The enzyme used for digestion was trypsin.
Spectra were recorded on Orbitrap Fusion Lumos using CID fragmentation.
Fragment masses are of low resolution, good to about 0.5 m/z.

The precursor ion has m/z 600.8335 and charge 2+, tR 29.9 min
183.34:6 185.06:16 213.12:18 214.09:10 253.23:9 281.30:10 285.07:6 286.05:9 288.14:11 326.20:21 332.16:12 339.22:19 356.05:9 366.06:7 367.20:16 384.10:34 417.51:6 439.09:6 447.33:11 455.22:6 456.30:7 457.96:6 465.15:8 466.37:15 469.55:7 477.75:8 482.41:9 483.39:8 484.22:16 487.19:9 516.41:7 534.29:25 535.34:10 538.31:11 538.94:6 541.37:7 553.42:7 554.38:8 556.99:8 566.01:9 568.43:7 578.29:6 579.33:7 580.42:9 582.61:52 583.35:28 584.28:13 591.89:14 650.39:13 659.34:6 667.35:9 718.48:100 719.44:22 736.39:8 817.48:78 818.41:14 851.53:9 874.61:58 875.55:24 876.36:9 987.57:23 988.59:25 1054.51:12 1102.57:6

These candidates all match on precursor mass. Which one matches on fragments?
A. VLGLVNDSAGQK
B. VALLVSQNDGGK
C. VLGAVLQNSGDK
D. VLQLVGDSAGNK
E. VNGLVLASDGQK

E
Matched b and y fragment ions: 8 for A, 2 for B, 5 for C, 4 for D and 11 for E.

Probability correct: 99%
Peak annotations:
y7	718.48
y8	817.48
b4	384.10
y5	534.29
y10	987.57
y7 isotope	719.44
b4-NH3	367.20
b5-NH3	466.37
p-H2O²⁺	591.89
y8 isotope	818.41
b7-NH3	650.39
y3	332.16
b11	1054.51
y4	447.33
y5 isotope	535.34
b3-H2O	253.23
b9-H2O	851.53
b7	667.35
b5-H2O	465.15
b8-H2O	736.39
b6-NH3	579.33
b4-H2O	366.06
a6	568.43
y5-H2O	516.41
b6-H2O	578.29
a5	455.22